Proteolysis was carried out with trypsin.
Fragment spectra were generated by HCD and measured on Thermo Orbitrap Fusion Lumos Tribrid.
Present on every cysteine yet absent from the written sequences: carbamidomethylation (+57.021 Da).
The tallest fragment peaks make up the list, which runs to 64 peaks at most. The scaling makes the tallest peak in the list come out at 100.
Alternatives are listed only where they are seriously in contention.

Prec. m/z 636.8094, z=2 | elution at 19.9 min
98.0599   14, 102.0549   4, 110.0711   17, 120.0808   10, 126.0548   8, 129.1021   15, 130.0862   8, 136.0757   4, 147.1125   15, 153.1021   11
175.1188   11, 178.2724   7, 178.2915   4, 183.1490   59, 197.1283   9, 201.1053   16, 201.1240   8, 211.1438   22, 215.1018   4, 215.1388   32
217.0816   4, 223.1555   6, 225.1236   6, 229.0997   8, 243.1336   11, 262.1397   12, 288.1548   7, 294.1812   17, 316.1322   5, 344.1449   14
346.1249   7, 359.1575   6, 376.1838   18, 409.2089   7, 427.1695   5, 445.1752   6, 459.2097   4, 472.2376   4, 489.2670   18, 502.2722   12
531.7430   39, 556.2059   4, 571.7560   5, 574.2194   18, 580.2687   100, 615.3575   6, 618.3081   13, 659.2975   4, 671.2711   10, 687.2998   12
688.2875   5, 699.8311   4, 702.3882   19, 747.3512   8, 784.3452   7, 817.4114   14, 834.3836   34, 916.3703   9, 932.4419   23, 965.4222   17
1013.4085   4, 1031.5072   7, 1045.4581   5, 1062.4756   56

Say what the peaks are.
102.0549 [immonium E] | 129.1021 [y1-H2O] | 130.0862 [y1-NH3] | 147.1125 [y1] | 183.1490 [a2] | 201.1053 [int(PM-CO)] | 211.1438 [b2] | 215.1388 [int(EL-CO)] | 217.0816 [int(SE)] | 225.1236 [int(EL-H2O)] | 229.0997 [int(PM)] | 243.1336 [int(EL)] | 262.1397 [y2] | 316.1322 [int(PMS)] | 346.1249 [int(SEE)] | 359.1575 [y3-NH3] | 376.1838 [y3] | 445.1752 [int(PMSE)] | 459.2097 [int(SEEL)] | 472.2376 [y4-NH3] | 489.2670 [y4] | 531.7430 [y9^2] | 571.7560 [y10-NH3^2] | 574.2194 [int(PMSEE)] | 580.2687 [y10^2] | 618.3081 [y5] | 671.2711 [int(PPMSEE)] | 687.2998 [int(PMSEEL)] | 747.3512 [y6] | 834.3836 [y7] | 965.4222 [y8] | 1045.4581 [y9-NH3] | 1062.4756 [y9]

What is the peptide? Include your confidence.
  LPPMSEELNDK: 99%

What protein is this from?
Laminin subunit alpha-2 (LAMA2, P24043), residues 1863 to 1873.